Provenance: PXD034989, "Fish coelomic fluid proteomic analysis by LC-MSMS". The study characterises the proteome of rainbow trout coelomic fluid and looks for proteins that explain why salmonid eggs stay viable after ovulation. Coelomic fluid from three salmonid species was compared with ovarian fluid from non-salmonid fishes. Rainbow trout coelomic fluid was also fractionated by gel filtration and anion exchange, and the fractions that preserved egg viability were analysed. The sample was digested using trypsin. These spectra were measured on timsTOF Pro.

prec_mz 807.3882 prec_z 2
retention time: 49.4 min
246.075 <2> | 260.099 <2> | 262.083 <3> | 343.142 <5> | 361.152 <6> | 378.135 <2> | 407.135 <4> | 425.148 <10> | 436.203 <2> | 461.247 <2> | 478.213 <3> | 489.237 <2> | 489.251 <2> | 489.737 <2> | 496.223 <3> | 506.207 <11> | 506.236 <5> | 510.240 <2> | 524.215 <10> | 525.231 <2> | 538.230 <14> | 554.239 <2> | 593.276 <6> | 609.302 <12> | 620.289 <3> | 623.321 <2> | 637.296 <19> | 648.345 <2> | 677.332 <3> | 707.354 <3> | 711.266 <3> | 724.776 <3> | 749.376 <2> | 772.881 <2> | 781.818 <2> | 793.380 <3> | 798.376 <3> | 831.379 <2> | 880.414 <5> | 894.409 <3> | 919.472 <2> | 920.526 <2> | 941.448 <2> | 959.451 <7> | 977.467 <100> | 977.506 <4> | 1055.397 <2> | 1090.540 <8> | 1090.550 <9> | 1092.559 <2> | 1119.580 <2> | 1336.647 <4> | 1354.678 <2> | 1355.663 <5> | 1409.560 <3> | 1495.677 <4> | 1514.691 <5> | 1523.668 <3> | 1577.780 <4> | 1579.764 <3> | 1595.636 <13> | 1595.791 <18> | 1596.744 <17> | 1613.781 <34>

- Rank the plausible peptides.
  VC[+57.0215]TYLPSSLSAQC[+57.0215]K - 0.99

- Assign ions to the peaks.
  y9 977.467, b5 637.296, int(C[+57.0215]TYL) 538.230, a5 609.302, b4-H2O 506.207, b4 524.215, int(C[+57.0215]TY) 425.148, y10 1090.550, y9-H2O 959.451, b3 361.152, b3-H2O 343.142, y8 880.414, y4 506.236, y13 1514.691, y12-H2O 1336.647, int(C[+57.0215]TY-H2O) 407.135, parent-H2O^2 798.376, y7 793.380, int(C[+57.0215]T) 262.083, a4 496.223, y9^2+i 489.737, y9^2 489.237

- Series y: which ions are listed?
  y4, y7, y8, y9, y10 and y13.